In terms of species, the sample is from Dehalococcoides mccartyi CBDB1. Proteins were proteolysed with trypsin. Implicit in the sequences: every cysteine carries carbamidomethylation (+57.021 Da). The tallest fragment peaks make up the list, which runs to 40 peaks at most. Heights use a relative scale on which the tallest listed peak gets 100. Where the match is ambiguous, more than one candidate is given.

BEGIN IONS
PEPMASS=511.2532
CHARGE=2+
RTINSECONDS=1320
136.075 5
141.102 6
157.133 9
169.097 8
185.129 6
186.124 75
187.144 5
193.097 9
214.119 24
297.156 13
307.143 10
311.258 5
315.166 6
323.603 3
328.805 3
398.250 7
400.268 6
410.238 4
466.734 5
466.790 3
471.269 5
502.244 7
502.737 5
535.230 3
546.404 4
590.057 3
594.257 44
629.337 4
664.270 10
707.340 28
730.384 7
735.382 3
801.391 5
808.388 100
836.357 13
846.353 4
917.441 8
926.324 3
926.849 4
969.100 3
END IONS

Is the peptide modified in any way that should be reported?
No, nothing to report.

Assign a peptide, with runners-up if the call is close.
NVTIGTECK
Match confidence: 0.98

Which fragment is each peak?
186.124: a2
214.119: b2
297.156: b3-H2O
307.143: y2
315.166: b3
410.238: b4-H2O
502.244: prec-H2O++
502.737: prec-NH3++
594.257: y5
707.340: y6
808.388: y7

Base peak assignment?
The ion y7 accounts for m/z 808.388: the last 7 residues (TIGTECK), charge 1+.

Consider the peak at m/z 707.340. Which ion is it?
At m/z 707.340 the ion is y6, which denotes the last 6 residues (IGTECK), charge 1+.

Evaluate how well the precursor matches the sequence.
Error +0.8 ppm vs. calculated m/z 511.2528.